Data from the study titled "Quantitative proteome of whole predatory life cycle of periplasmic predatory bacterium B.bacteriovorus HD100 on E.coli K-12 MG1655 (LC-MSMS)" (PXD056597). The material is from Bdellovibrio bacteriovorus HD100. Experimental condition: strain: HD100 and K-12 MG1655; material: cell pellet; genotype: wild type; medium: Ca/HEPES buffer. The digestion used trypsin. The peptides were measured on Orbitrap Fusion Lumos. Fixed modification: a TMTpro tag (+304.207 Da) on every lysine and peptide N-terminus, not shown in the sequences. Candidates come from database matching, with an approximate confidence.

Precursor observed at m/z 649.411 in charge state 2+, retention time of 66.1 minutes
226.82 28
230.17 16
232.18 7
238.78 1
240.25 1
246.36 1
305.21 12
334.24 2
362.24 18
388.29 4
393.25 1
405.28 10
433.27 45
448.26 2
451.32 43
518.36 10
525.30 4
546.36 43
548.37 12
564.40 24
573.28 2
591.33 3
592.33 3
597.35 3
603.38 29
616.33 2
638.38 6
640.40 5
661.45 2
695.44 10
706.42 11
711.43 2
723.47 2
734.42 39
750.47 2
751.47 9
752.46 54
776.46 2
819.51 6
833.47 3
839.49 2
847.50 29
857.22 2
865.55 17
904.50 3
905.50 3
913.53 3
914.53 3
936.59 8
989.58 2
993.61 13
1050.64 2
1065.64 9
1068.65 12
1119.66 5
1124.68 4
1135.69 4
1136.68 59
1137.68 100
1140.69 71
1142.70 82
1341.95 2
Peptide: GAIGMLK
Estimated probability: 0.75
Other contenders: GALGMLK 0.25
I/L variants: identical fragment masses.
Explained peaks (first sequence):
226.82 28 n/a
230.17 16 n/a
232.18 7 n/a
238.78 1 n/a
240.25 1 n/a
246.36 1 n/a
305.21 12 tag ion
334.24 2 a1
362.24 18 b1
388.29 4 n/a
393.25 1 n/a
405.28 10 a2
433.27 45 b2
448.26 2 n/a
451.32 43 y1
518.36 10 a3
525.30 4 n/a
546.36 43 b3
548.37 12 n/a
564.40 24 y2
573.28 2 n/a
591.33 3 n/a
592.33 3 n/a
597.35 3 n/a
603.38 29 b4
616.33 2 n/a
638.38 6 n/a
640.40 5 prec-H2O²⁺
661.45 2 n/a
695.44 10 y3
706.42 11 a5
711.43 2 n/a
723.47 2 n/a
734.42 39 b5
750.47 2 n/a
751.47 9 n/a
752.46 54 y4
776.46 2 n/a
819.51 6 a6
833.47 3 n/a
839.49 2 n/a
847.50 29 b6
857.22 2 n/a
865.55 17 y5
904.50 3 n/a
905.50 3 n/a
913.53 3 n/a
914.53 3 n/a
936.59 8 y6
989.58 2 n/a
993.61 13 n/a
1050.64 2 n/a
1065.64 9 n/a
1068.65 12 n/a
1119.66 5 n/a
1124.68 4 n/a
1135.69 4 n/a
1136.68 59 n/a
1137.68 100 n/a
1140.69 71 n/a
1142.70 82 n/a
1341.95 2 n/a